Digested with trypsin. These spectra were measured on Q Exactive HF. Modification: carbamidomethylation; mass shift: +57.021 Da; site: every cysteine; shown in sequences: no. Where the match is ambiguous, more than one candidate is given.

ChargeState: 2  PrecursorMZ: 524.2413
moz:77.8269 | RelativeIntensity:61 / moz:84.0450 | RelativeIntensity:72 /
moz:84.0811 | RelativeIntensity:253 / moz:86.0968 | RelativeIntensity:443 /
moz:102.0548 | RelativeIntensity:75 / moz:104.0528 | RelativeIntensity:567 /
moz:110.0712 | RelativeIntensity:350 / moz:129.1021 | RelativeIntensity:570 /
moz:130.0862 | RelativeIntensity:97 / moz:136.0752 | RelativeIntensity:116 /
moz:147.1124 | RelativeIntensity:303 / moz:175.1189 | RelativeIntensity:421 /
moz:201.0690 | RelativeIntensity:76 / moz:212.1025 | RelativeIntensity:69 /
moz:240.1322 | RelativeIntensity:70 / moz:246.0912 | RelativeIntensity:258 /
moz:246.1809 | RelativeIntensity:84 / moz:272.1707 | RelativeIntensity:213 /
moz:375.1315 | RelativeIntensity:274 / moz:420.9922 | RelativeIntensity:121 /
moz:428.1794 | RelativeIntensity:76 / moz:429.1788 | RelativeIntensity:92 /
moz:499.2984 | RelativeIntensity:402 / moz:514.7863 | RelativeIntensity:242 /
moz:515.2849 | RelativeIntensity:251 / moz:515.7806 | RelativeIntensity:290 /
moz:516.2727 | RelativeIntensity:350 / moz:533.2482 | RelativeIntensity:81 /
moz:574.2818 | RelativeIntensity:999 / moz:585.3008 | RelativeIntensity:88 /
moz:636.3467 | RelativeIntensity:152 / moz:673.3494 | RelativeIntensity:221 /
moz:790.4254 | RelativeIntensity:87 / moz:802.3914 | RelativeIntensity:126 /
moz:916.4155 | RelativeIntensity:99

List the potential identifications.
MNEVPNSEK
Estimated confidence: 0.99
Alternatives: none close

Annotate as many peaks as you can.
147.1124 (y1) | 574.2818 (y5) | 673.3494 (y6) | 802.3914 (y7) | 246.0912 (b2) | 375.1315 (b3) | 129.1021 (y1-H2O) | 130.0862 (y1-NH3) | 428.1794 (PNSE internal) | 84.0450 (E-H2O immonium) | 84.0811 (K-NH3 immonium) | 102.0548 (E immonium) | 104.0528 (M immonium)

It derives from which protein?
glutamate synthase (NADH) (A0A7M7QRP9), residues 1968 to 1976 (shared; other genes: 2).

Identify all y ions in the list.
y1, y5, y6 and y7.